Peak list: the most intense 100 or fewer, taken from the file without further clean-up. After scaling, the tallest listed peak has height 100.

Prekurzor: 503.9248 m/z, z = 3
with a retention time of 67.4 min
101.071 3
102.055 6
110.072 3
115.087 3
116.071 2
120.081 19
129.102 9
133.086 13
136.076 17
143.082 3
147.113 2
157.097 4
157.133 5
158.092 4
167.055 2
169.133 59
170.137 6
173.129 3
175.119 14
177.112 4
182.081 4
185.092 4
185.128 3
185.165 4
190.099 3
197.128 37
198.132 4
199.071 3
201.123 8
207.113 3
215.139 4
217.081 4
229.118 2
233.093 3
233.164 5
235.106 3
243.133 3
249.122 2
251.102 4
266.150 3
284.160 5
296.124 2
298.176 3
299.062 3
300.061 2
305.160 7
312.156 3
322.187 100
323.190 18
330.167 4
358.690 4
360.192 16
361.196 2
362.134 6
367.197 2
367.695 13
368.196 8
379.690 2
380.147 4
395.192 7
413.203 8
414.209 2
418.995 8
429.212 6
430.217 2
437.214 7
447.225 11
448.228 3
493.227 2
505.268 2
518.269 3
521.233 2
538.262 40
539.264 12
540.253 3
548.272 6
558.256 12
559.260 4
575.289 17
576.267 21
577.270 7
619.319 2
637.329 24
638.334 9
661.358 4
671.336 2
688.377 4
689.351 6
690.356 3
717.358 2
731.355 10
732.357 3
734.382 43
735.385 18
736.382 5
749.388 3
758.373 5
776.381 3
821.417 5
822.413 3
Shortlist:
1. PVYSELSPVTDFR [99%]
Mods: none | Formula: C69H104N16O22 | Monoisotopic mass: 1508.7511 Da | Matched intensity: 82% | Cleavages seen: 11 of 12 | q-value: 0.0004 | Protein: Splicing factor U2af 38 kDa subunit (U2af38, Q94535) | Location: 141-153 | Taxon: Drosophila melanogaster | Observed mass: 1508.753 Da | Order not shown by the fragments: P1-V2
Assigned peaks:
mz,ion
175.119,y1+
322.187,y2+
437.214,y3+
538.262,y4+
637.329,y5+
734.382,y6+
367.695,y6++
821.417,y7+
197.128,b2+
360.192,b3+
447.225,b4+
576.267,b5+
689.351,b6+
776.381,b7+
158.092,y1-NH3+
305.160,y2-NH3+
521.233,y4-NH3+
619.319,y5-H2O+
717.358,y6-NH3+
358.690,y6-H2O++
429.212,b4-H2O+
558.256,b5-H2O+
671.336,b6-H2O+
758.373,b7-H2O+
169.133,a2+
548.272,a5+
661.358,a6+
157.097,int(SP-CO)
173.129,int(LS-CO)
185.092,int(SP)
199.071,int(SE-H2O)
201.123,int(LS)
215.139,int(EL-CO)
217.081,int(SE)
233.093,int(YS-H2O)
243.133,int(EL)
251.102,int(YS)
266.150,int(SPV-H2O)
284.160,int(SPV)
298.176,int(LSP)
312.156,int(SEL-H2O)
330.167,int(SEL)
362.134,int(YSE-H2O)
380.147,int(YSE)
413.203,int(PVTD)
493.227,int(YSEL)
102.055,immonium E
120.081,immonium F
136.076,immonium Y
170.137,a2+ 13C
198.132,b2+ 13C
323.190,y2+ 13C
361.196,b3+ 13C
368.196,y6++ 13C
414.209,int(PVTD) 13C
430.217,b4-H2O+ 13C
448.228,b4+ 13C
539.264,y4+ 13C
559.260,b5-H2O+ 13C
577.270,b5+ 13C
638.334,y5+ 13C
690.356,b6+ 13C
735.385,y6+ 13C
736.382,y6+ 13C2
822.413,y7+ 13C

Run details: Derived from Drosophila melanogaster. Enzymatic digestion was performed using trypsin. Acquisition: HCD on Q Exactive.